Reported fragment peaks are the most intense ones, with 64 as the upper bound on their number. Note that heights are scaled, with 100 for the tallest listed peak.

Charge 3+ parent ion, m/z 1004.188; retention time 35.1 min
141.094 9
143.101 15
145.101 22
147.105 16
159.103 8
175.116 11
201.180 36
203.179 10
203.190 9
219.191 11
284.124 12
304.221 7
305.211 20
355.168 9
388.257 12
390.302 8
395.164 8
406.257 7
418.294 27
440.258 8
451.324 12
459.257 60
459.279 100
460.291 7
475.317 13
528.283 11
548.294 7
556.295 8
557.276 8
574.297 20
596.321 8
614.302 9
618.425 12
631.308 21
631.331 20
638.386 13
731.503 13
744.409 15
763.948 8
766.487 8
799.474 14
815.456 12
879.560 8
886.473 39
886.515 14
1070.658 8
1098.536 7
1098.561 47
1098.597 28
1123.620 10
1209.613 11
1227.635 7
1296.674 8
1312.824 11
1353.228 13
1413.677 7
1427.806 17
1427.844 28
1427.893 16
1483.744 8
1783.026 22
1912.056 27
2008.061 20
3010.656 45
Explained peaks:
175.116	y1
284.124	internal PDA
305.211	intact tag
390.302	a1
418.294	b1
475.317	b2
557.276	y6-NH3
574.297	y6
614.302	y13++
631.308	y7
638.386	b3
744.409	y8
763.948	b8++
799.474	b9++
886.473	y10
1098.561	y12
1296.674	y23++
1312.824	b6
1427.844	b7
1783.026	b11
1912.056	b12
Suggested sequence: [iTRAQ8plex]-LGYK[iTRAQ8plex]LEDVAGQEPDAALGN[Deamidated]GGLGR picked at isotope +1
Probability: 80%
Competing matches: [iTRAQ8plex]-LGYK[iTRAQ8plex]LEDVAGQ[Deamidated]EPDAALGN[Deamidated]GGLGR - 5%
The extra dalton could be deamidation or an isotope peak.

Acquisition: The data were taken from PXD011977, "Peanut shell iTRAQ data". Sample origin: Arachis hypogaea. Sample details: run type: fraction series; material: shell; extract: high-pH reversed-phase peptide fraction; itraq channels: mixed treatment conditions. The enzyme used for digestion was trypsin. Recorded on TripleTOF 5600.